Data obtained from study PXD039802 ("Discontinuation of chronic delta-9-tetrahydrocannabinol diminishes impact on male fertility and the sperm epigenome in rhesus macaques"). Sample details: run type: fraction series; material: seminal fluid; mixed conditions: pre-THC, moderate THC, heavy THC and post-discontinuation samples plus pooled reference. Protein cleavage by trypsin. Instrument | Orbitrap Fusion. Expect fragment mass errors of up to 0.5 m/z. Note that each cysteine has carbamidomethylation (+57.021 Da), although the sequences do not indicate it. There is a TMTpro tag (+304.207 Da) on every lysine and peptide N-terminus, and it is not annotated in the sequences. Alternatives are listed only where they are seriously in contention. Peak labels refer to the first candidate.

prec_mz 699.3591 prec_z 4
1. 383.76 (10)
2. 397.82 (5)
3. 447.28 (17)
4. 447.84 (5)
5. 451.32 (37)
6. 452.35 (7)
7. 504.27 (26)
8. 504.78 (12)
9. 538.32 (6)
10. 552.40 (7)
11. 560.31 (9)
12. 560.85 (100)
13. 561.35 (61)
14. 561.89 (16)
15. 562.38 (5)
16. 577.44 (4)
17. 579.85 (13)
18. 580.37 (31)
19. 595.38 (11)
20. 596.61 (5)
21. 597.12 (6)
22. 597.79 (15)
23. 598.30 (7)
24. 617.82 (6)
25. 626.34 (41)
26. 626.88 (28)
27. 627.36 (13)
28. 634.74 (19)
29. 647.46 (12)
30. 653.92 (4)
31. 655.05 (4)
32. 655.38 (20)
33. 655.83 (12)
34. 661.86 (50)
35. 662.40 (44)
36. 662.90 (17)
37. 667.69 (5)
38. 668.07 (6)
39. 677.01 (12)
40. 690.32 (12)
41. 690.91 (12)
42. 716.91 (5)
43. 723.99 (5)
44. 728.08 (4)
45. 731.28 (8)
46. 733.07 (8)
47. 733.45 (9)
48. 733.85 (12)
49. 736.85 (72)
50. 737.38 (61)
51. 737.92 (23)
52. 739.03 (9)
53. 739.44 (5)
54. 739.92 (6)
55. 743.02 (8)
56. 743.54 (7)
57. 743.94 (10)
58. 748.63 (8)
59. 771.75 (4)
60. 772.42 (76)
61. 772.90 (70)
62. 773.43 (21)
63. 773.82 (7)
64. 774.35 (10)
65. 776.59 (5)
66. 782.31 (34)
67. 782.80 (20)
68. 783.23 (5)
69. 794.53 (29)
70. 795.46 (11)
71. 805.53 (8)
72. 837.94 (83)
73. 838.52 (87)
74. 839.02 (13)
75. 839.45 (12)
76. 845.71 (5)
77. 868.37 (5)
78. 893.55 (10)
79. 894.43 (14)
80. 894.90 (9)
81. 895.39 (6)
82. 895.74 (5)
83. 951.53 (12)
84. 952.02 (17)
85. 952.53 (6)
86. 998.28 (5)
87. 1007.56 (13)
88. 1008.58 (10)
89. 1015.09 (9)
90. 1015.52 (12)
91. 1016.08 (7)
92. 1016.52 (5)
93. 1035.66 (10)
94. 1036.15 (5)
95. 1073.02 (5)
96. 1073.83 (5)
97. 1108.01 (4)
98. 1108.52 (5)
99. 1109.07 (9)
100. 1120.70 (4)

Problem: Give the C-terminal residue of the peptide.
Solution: Residue: lysine (K).

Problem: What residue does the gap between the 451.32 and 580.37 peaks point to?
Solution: Peak-to-peak difference 129.05; matches glutamate (E), residue mass 129.04.

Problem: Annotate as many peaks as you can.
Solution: [(383.76, "y3^2"), (451.32, "y1"), (452.35, "y1 isotope"), (504.27, "a2 or b6^2"), (580.37, "y2"), (647.46, "b3"), (655.38, "y8^2"), (661.86, "b9^2"), (736.85, "y9^2"), (772.42, "y10^2"), (794.53, "b4"), (795.46, "b4 isotope"), (837.94, "y11^2"), (893.55, "b5"), (894.43, "y12^2"), (951.53, "y13^2"), (1007.56, "b6"), (1008.58, "b6 isotope"), (1015.09, "b15^2"), (1108.01, "b16^2"), (1120.70, "b7")]

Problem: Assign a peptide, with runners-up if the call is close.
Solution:
#1 NLDFVNLMAYDFHGSWEK | 99%

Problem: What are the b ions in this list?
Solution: b3, b4, b5, b6, b7, b9, b15 and b16.

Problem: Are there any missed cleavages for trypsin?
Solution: No missed cleavages.

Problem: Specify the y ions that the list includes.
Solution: y1, y2, y3, y8, y9, y10, y11, y12 and y13.